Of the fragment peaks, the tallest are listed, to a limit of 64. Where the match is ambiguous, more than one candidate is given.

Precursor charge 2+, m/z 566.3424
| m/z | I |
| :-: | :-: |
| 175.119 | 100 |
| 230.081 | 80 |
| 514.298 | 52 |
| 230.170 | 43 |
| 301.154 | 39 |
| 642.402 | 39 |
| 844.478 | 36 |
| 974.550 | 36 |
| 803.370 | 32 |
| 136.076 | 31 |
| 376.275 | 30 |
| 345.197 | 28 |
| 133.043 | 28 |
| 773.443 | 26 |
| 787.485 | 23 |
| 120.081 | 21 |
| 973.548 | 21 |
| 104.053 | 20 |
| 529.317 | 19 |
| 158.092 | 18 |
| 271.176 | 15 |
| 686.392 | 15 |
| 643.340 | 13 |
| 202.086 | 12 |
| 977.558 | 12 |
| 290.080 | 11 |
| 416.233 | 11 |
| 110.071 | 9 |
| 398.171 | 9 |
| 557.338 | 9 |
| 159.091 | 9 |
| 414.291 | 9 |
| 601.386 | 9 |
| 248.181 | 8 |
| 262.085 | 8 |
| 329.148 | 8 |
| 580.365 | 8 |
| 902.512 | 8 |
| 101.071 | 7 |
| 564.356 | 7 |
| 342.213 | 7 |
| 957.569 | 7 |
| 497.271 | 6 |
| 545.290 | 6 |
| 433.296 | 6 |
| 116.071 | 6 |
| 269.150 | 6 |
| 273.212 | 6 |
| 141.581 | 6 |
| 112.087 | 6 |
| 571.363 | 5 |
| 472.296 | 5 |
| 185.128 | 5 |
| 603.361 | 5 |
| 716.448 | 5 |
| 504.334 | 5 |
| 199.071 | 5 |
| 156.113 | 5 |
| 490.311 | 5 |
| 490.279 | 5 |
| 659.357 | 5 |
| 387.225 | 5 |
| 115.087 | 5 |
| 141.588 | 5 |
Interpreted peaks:
ion	m/z
immonium M	104.053
immonium R-NH3	112.087
y1-NH3+	158.092
y1+	175.119
whole tag	230.170
y2-NH3+	271.176
y3-NH3+	342.213
b1+	345.197
b2+	416.233
y4+	490.279
b3+	529.317
p-H2O++	557.338
y5+	603.361
b4+	642.402
y6+	716.448
b5+	773.443
y7+	787.485
b6+	844.478
b7+	957.569
Ranked matches:
1. (tmt)-DALLMALR (0.99)
Modified residues: a TMT 6/10/11-plex tag on the N-terminus
Precursor error: +1.6 ppm
Share of listed intensity explained: 40%
Residues whose order the peaks leave open: none

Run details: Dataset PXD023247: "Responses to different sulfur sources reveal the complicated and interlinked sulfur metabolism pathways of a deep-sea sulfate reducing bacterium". The sample material stems from Oceanidesulfovibrio marinus. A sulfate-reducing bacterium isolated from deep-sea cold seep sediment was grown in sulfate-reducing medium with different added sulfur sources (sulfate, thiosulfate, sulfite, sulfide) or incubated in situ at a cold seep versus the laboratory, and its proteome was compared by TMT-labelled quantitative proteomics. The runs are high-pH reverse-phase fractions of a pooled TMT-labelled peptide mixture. Cleavage enzyme: trypsin. Fragment spectra were generated by HCD and measured on Q Exactive Plus.